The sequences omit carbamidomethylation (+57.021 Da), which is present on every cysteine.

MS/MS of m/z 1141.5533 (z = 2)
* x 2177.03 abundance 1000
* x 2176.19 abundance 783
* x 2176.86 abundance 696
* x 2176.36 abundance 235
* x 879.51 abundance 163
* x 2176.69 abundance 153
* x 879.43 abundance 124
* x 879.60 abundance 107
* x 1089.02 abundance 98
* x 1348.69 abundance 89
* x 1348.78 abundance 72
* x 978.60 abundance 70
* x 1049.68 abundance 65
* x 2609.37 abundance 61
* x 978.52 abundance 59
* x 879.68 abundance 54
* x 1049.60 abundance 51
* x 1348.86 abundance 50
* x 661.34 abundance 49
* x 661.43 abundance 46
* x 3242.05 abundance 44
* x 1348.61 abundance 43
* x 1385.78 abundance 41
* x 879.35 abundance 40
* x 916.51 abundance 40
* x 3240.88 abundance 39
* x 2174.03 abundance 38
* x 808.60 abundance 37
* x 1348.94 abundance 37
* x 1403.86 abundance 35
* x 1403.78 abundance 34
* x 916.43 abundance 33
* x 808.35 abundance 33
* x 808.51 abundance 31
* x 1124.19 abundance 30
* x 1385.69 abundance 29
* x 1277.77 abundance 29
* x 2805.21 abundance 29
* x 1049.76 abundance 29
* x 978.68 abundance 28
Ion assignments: 661.34: y6, 808.60: y7, 879.51: y8, 916.51: b9-H2O, 978.60: y9, 1049.68: y10, 1089.02: y21-H2O^2, 1277.77: y12, 1348.69: y13, 1385.78: b14-H2O, 1403.86: b14
Ranking:
* SGETEDTTIADLAVAFNTGQ(deam)IK, probability 40%
* SGETEDTTIADLAVAFN(deam)TGQIK, probability 40%
Same sequence; the site is what is uncertain.
Measured neutral mass: 2281.092 Da

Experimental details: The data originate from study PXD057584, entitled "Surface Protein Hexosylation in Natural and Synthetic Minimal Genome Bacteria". The study's record names Mycoplasmoides genitalium G37 and Mycoplasma mycoides subsp. capri str. GM12. Recorded for this sample: strain: JCVI-Syn3A; material: membrane-enriched cell fraction; genotype: synthetic minimal genome; medium: SP4 medium with 3 mg/mL maltose; time: stationary phase; extract: trypsin/Lys-C digest, C18 cleanup. The peptides result from digestion with trypsin. Data were collected on LTQ Orbitrap Velos Pro. The fragment scans are low resolution (about ±0.5 m/z).